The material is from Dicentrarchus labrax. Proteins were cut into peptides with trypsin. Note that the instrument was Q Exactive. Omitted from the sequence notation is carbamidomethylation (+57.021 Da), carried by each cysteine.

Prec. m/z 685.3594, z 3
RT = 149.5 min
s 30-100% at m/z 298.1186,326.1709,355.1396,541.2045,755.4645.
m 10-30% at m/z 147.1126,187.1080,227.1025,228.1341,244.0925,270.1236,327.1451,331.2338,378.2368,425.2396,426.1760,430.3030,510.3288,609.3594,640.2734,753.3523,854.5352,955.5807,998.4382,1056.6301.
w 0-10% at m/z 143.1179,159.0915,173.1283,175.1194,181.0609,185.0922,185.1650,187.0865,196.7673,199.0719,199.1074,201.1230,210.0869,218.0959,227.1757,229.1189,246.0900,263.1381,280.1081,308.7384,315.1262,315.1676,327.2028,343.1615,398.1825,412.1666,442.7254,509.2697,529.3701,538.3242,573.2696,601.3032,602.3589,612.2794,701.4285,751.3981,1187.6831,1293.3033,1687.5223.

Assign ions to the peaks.
147.1126 -> y1, 331.2338 -> y3, 430.3030 -> y4, 529.3701 -> y5, 755.4645 -> y7, 378.2368 -> y7 2+, 854.5352 -> y8, 955.5807 -> y9, 1056.6301 -> y10, 298.1186 -> b2, 355.1396 -> b3, 426.1760 -> b4, 541.2045 -> b5, 640.2734 -> b6, 753.3523 -> b7, 998.4382 -> b9, 201.1230 -> y2-NH3, 280.1081 -> b2-H2O, 270.1236 -> a2, 327.1451 -> a3, 398.1825 -> a4, 612.2794 -> a6, 199.1074 -> internal PE-CO, 218.0959 -> internal NM-CO, 227.1025 -> internal PE, 228.1341 -> internal IN, 229.1189 -> internal EV, 244.0925 -> internal GAD, 246.0900 -> internal NM, 326.1709 -> internal VPE, 327.2028 -> internal VIN, 343.1615 -> internal GADV, 425.2396 -> internal VPEV, 538.3242 -> internal PEVVL, 609.3594 -> internal PEVVLA, 159.0915 -> W immonium

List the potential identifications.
{"[Gln->pyro-Glu]-QWGADVINMTTVPEVVLAK": "confident, 99%"}

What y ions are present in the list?
y1, y3, y4, y5, y7, y8, y9 and y10.

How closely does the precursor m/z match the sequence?
From the calculated m/z, 685.3591, an error of +0.5 ppm follows.

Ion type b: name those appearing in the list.
b2, b3, b4, b5, b6, b7 and b9.

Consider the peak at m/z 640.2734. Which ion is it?
At m/z 640.2734: b6, corresponding to the first 6 residues (QWGADV), charge 1+.